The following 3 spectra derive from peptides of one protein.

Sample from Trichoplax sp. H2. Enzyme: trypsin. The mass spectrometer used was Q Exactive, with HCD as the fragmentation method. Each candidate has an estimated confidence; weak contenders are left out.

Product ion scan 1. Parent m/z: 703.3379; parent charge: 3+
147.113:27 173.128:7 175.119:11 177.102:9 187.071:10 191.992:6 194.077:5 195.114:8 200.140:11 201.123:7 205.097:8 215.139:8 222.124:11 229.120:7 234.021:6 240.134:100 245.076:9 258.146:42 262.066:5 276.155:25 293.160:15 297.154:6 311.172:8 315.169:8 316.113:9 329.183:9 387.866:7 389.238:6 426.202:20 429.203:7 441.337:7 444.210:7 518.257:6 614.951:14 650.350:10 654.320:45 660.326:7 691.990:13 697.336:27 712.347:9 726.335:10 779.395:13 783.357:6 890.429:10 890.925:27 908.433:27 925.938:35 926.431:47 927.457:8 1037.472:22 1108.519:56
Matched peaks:
- 147.11: y1 +K
- 276.16: y2 +E
- 389.24: y3 +I
- 650.35: y5 +FN
- 779.40: y6 +E
- 908.43: y7 +E
- 1037.47: y8 +E
- 1108.52: y9 +A
- 654.32: y11^2+ +AK
- 890.43: y15^2+
- 925.94: y16^2+ +A
- 660.33: y17^3+ +K
- 258.15: b2 +EK
- 329.18: b3 +A
- 444.21: b4 +D
- 240.13: b2-H2O
- 311.17: b3-H2O
- 426.20: b4-H2O
- 783.36: b7-H2O
- 697.34: parent-H2O^3+
- 187.07: internal AD
- 200.14: internal KA
- 201.12: internal ID-CO
- 229.12: internal ID
- 245.08: internal DE
- 315.17: internal KAD
- 316.11: internal ADE
Proposed sequence: EKADEIDAKAEEEFNIEK
Conf.: confident
Next best: none

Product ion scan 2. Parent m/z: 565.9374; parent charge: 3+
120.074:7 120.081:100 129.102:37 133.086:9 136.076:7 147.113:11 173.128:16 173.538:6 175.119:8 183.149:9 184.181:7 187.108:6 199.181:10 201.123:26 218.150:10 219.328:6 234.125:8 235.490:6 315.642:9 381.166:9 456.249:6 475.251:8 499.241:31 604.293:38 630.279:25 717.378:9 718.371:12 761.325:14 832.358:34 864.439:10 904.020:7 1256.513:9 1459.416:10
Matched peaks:
- 147.11: y1 +K
- 218.15: y2 +A
- 475.25: y4 +QE
- 604.29: y5 +E
- 717.38: y6 +I
- 864.44: y7 +F
- 499.24: b4
- 630.28: b5 +M
- 315.64: b5^2+
- 761.33: b6 +M
- 381.17: b6^2+
- 832.36: b7 +A
- 129.10: y1-H2O
- 201.12: y2-NH3
- 120.08: imm(F)
Proposed sequence: (-17.03)-QIHHMMAFIEQEAK
Conf.: confident
Next best: none

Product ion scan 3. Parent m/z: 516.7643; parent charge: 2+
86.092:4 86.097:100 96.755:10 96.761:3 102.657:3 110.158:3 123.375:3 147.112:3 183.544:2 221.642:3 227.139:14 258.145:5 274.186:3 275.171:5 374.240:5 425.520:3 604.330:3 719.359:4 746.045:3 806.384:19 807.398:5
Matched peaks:
- 147.11: y1 +K
- 275.17: y2 +Q
- 374.24: y3 +V
- 604.33: y5 +TE
- 719.36: y6 +D
- 806.38: y7 +S
- 227.14: b2 +(+42.01)-AL
- 258.15: y2-NH3
- 86.10: imm(L/I)
Proposed sequence: (+42.01)-ALSDTEVQK
Conf.: confident
Next best: none

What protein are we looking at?
V-type proton ATPase subunit E (TRIADDRAFT_63784, B3RT30, Trichoplax adhaerens).

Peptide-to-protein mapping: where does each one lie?
ALSDTEVQK (2-10), QIHHMMAFIEQEAK (11-24), EKADEIDAKAEEEFNIEK (25-42).

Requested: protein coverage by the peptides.
41/226 residues (18%).